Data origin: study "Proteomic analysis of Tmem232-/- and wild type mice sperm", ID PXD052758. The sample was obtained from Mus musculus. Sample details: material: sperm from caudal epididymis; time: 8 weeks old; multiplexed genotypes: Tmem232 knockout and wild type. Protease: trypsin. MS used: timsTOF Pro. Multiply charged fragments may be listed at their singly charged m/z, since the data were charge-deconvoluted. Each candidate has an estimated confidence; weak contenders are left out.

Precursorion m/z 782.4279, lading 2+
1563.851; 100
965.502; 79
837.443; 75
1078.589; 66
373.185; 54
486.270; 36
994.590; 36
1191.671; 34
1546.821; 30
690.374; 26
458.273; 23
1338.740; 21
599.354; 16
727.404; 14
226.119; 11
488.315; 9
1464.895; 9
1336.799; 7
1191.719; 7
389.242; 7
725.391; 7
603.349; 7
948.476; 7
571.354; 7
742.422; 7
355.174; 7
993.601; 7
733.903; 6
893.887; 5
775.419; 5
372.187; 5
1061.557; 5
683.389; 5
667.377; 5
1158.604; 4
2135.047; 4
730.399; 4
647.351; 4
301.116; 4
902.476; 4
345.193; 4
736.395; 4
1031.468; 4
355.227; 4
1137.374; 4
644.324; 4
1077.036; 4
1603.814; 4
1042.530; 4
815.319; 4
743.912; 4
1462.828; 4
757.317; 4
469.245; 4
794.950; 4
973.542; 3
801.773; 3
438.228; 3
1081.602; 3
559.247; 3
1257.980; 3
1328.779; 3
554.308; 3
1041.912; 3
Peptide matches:
1) PQFLLQFSDVLTR	99%
Modifications: none
Formula: C73H114N18O20
Theoretical neutral mass: 1562.8457 Da
Share of listed intensity explained: 70%
Source protein: Proline dehydrogenase 1, mitochondrial (Prodh, Q9WU79)
Protein's organism: Mus musculus
Neutral mass: 1562.841 Da
Residues the ladder does not order: V10-R13
Matched peaks: 226.119 (b2), 345.193 (a3), 355.174 (b3-H2O), 373.185 (b3), 458.273 (a4), 469.245 (b4-NH3), 486.270 (b4), 488.315 (y4), 599.354 (b5), 603.349 (y5), 690.374 (y6), 725.391 (y12-NH3^2), 733.903 (y12^2), 837.443 (y7), 948.476 (y8-NH3), 965.502 (y8), 1061.557 (y9-NH3), 1078.589 (y9), 1191.671 (y10), 1338.740 (y11), 1563.851 (precursor)